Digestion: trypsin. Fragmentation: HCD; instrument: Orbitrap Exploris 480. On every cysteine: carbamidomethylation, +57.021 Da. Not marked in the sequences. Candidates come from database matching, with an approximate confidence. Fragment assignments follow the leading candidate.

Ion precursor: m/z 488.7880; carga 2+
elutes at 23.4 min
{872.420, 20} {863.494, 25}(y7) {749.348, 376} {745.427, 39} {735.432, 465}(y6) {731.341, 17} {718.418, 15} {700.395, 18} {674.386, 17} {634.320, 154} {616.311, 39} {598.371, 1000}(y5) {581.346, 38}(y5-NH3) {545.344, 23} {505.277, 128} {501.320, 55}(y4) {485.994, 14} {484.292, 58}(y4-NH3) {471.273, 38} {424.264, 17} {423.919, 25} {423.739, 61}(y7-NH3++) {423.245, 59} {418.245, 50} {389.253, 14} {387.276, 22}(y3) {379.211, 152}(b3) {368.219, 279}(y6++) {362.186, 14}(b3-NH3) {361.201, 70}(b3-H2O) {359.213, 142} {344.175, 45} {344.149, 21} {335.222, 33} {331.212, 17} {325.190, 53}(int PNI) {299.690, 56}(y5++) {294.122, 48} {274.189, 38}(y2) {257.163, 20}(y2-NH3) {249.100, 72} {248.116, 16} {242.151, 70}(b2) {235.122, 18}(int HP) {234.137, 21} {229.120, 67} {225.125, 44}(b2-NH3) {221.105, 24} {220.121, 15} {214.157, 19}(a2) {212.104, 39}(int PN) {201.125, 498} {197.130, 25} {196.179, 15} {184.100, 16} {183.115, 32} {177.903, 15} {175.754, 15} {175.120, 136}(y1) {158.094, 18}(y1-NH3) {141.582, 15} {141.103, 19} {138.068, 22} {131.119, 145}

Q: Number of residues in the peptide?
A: Its length is 8 residues.

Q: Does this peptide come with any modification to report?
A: No modifications to list.

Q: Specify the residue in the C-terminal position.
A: R, that is, arginine.

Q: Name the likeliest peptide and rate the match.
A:
1. LQHPNIVR	99%

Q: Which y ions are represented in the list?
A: y1, y2, y3, y4, y5, y6 and y7.

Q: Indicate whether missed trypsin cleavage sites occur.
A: The peptide contains none.

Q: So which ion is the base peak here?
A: That's y5 at m/z 598.371, in other words the last 5 residues (PNIVR), charge 1+.

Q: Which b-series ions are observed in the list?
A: b2 and b3.